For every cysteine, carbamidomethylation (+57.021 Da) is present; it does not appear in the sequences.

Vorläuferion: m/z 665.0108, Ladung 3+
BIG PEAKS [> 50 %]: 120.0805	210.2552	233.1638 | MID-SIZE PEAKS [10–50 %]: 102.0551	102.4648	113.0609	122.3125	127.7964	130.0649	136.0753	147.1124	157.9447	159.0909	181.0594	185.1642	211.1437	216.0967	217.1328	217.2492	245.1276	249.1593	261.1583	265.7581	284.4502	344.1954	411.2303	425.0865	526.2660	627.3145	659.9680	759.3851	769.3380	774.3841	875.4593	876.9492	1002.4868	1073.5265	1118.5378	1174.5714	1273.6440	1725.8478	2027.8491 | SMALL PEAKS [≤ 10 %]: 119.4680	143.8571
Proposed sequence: FLSQPFVTAEVFTGHQGK - very high, 99%
Modified residues: none | Molecular formula: C93H137N23O26 | Intensity explained: 52% | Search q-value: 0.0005 | Protein: ATP synthase subunit beta (LOC116305101, A0A6P8IV21) | Position in protein: 491-508 | Measured neutral mass: 1992.011 Da | Order not shown by the fragments: F1-L2, S3-Q4, P5-F6, E10-V11, G14-G17
Peak labels: 102.0551 E immonium | 120.0805 F immonium | 147.1124 y1 | 216.0967 int(SQ) | 217.1328 int(PF-CO) | 233.1638 a2 | 245.1276 int(PF) | 261.1583 b2 | 344.1954 int(PFV) | 526.2660 y5 | 627.3145 y6 | 759.3851 y14 2+ | 774.3841 y7 | 1002.4868 y9 | 1073.5265 y10 | 1174.5714 y11 | 1273.6440 y12

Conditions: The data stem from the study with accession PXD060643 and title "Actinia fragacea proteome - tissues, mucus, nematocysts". The sample was taken from Actinia fragacea. The digesting enzyme was trypsin. Mass spectrometer used: Q Exactive HF.